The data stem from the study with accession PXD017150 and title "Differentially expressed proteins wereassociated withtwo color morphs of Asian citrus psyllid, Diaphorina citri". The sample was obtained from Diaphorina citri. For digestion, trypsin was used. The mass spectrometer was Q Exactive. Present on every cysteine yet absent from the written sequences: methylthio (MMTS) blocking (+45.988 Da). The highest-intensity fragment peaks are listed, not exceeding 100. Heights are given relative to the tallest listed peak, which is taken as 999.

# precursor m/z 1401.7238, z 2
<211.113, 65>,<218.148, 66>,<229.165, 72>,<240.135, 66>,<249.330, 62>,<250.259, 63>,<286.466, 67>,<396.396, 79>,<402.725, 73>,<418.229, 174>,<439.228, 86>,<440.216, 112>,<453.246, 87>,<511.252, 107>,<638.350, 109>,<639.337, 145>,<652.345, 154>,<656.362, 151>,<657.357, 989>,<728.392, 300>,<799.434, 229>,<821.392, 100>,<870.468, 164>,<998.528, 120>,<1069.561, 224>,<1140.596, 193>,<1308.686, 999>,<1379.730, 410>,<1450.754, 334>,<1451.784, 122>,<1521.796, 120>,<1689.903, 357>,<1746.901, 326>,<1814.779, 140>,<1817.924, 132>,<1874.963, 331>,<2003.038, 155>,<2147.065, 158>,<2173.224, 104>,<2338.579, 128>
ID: ELISNVGSGAGAGPAAAAPAAAQAAAPAAAEAK
Probability correct: 99%
Monoisotopic mass: 2801.4308 Da
Share of listed intensity explained: 83%
Protein's organism: Diaphorina citri
Observed mass: 2801.433 Da
Explained peaks: 218.148 is y2+, 240.135 is int. PAA, 418.229 is y4+, 439.228 is int. PAAAQ, 440.216 is int. PAAAE, 511.252 is int. PAAAEA, 638.350 is b6-H2O+, 639.337 is b6-NH3+, 656.362 is b6+, 657.357 is y7+, 728.392 is y8+, 799.434 is y9+, 870.468 is y10+, 998.528 is y11+, 1069.561 is y12+, 1140.596 is y13+, 1308.686 is y15+, 1379.730 is y16+, 1450.754 is y17+, 1521.796 is y18+, 1689.903 is y20+, 1746.901 is y21+, 1817.924 is y22+, 1874.963 is y23+, 2003.038 is y25+, 2147.065 is y27+